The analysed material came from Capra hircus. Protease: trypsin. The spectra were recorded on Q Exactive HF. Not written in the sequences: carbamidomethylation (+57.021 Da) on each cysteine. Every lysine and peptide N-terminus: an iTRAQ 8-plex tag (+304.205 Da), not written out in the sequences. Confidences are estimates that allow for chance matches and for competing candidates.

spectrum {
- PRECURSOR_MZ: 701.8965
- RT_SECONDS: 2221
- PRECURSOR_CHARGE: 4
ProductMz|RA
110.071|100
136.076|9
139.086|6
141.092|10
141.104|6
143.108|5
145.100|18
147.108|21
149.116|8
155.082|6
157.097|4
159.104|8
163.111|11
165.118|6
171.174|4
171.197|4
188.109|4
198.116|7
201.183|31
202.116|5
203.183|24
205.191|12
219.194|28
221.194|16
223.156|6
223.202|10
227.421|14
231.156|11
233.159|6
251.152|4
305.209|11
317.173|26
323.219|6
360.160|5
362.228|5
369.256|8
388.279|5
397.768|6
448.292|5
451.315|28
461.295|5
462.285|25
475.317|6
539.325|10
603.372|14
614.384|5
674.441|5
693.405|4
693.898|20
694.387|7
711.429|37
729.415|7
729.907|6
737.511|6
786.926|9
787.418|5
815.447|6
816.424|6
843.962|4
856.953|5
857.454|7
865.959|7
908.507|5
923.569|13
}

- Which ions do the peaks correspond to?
    451.315 y1 +K
  614.384 y2 +Y
  711.429 y3 +P
  737.511 b1 +K
  369.256 b1++
  397.768 b2++ +G
  923.569 b3 +E
  462.285 b3++
  539.325 b5++ +PG
  693.898 b8++ +PPD
  729.415 b9++ +A
  786.926 b10++ +N[+0.9840]
  815.447 b11++ +G
  865.959 b12++ +T
  856.953 b12-H2O++
  857.454 b12-NH3++
  155.082 internal-PG
  110.071 imm H
  136.076 imm Y
  305.209 cleaved tag

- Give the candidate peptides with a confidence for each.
  KGEPGPPDAN[+0.9840]GTLHLPYK
P(correct): 85%
Other candidates: none

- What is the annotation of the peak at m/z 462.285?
  What appears at m/z 462.285 is b3++, namely the first 3 residues (KGE), charge 2+.

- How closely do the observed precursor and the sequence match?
  The mass error is -2.4 ppm, as the calculated m/z is 701.8982.